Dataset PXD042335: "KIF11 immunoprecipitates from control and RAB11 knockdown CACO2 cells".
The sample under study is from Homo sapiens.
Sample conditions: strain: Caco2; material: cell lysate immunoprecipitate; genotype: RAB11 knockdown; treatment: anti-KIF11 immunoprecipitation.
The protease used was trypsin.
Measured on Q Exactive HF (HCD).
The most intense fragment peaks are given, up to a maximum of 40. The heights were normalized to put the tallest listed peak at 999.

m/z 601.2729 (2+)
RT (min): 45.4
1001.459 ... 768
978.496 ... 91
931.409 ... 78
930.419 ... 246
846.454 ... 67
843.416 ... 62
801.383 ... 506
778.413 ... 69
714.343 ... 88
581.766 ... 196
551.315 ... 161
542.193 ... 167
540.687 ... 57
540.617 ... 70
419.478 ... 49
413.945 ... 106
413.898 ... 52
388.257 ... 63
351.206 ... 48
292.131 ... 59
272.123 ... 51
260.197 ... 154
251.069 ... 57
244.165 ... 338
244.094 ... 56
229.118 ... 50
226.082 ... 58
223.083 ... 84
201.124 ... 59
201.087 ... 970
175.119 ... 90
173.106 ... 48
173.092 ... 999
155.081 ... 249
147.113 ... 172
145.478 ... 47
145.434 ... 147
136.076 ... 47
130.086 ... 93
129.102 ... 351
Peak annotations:
y1 +K 147.113
y2 +I 260.197
y3 +Q 388.257
y4 +Y 551.315
y5 +M[Dioxidation] 714.343
y6 +S 801.383
y7 +E 930.419
y8 +A 1001.459
b2 +AE 201.087
b3 +A 272.123
y1-H2O 129.102
y1-NH3 130.086
a2 173.092
int SM[Dioxidation] 251.069
int YQ 292.131
int SM[Dioxidation]YQ 542.193
immonium Y 136.076
First choice: AEAESM[Dioxidation]YQIK
Est. probability: 0.90
Modified residues: dioxidation on M6; Chemical formula: C50H80N12O20S; Monoisotopic mass: 1200.5333 Da; Explained intensity: 70%; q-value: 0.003; Protein: Keratin, type II cytoskeletal 8 (KRT8, P05787); Protein positions: 276-285; Species: Homo sapiens; Order not fixed by the main ion series: A1-E2